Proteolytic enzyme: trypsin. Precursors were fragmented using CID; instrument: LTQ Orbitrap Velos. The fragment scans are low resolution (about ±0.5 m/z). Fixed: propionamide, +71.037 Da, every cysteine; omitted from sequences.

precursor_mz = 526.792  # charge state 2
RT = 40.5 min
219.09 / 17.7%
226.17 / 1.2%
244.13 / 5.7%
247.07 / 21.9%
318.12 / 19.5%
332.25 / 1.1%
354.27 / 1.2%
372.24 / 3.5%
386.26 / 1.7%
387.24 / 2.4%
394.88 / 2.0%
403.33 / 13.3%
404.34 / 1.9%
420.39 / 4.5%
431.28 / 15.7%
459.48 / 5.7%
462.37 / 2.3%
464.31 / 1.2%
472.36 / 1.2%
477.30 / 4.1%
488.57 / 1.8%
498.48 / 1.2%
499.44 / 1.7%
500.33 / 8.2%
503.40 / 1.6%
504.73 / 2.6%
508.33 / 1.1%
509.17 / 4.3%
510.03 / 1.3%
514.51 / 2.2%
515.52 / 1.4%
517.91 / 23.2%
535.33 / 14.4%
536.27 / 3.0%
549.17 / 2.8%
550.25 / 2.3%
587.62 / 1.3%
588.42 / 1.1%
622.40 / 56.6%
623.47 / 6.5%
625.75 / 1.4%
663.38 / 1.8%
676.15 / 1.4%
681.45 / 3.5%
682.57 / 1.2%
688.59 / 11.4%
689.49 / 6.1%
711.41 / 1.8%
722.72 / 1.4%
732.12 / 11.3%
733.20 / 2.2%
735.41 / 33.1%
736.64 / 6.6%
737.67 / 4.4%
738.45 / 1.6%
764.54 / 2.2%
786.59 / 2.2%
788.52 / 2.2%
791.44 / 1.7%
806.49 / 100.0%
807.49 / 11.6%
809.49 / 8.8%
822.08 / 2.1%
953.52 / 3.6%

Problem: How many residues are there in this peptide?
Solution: 9 residues long.

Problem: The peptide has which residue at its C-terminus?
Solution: The residue is lysine (K).

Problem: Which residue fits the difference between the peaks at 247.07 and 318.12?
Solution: The gap comes to 71.05. The residue that fits is alanine (A), residue mass 71.04.

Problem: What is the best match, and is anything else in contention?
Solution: VFALSYQPK
ID confidence: near certain
Other candidates: nothing close

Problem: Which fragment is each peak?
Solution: a2 (219.09) | y2 (244.13) | b2 (247.07) | b3 (318.12) | y3 (372.24) | a4 (403.33) | b4 (431.28) | y8²⁺ (477.30) | b5-H2O (500.33) | parent-H2O²⁺ (517.91) | y4 (535.33) | y4 13C (536.27) | y5 (622.40) | y5 13C (623.47) | b6 (681.45) | b6 13C (682.57) | y6 (735.41) | y7-H2O (788.52) | y7 (806.49) | y7 13C (807.49) | b7 (809.49) | y8 (953.52)